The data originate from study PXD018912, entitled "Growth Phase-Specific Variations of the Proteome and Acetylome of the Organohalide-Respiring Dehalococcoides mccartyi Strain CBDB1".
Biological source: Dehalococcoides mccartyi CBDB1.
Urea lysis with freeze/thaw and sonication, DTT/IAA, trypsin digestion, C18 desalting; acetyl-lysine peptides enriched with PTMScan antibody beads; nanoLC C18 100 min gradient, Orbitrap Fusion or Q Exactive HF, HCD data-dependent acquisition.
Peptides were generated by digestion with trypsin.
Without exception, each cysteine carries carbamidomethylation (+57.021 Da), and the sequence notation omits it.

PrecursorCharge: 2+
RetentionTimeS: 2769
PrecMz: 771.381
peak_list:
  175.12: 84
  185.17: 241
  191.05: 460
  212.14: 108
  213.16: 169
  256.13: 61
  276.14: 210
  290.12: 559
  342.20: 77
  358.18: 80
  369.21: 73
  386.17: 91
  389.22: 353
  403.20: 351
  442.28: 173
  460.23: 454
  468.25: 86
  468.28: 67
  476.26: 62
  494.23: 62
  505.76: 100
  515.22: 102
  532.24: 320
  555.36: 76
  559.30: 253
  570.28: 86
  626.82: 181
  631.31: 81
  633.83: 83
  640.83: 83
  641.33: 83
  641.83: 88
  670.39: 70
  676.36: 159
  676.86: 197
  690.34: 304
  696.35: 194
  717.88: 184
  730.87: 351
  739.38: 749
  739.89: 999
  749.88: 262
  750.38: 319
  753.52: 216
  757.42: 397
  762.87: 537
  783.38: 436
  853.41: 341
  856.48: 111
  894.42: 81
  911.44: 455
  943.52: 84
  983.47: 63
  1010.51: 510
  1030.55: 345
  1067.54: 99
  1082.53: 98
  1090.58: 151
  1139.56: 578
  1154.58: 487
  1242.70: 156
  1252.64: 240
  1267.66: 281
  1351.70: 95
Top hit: (carb)-M(ox)VLEVQSHVGNNR, probability 90%
Formula: C62H104N22O22S | Share of listed intensity explained: 60% | Species: Dehalococcoides mccartyi | Neutral mass: 1540.747 Da | Residues whose order the peaks leave open: none
Labelled peaks: {"739.89": "prec-CH4SO++ isotope", "739.38": "prec-CH4SO++", "1139.56": "b_10+", "290.12": "b_2+", "762.87": "prec-NH3++", "1010.51": "y_9+", "191.05": "b_1+", "911.44": "y_8+", "460.23": "y_4+", "783.38": "y_7+", "403.20": "b_3+", "532.24": "b_4+", "559.30": "y_5+", "185.17": "internal-VL-CO", "1252.64": "y_11+", "676.86": "y_12++ isotope", "696.35": "y_6+", "626.82": "y_11++", "213.16": "internal-VL", "676.36": "y_12++", "505.76": "y_9++", "1082.53": "b_9+", "1351.70": "y_12+", "386.17": "y_3-NH3+", "468.25": "b_4-CH4SO+", "570.28": "b_10++", "175.12": "y_1+", "894.42": "y_8-NH3+", "631.31": "b_5+", "342.20": "internal-VLE", "983.47": "b_8+"}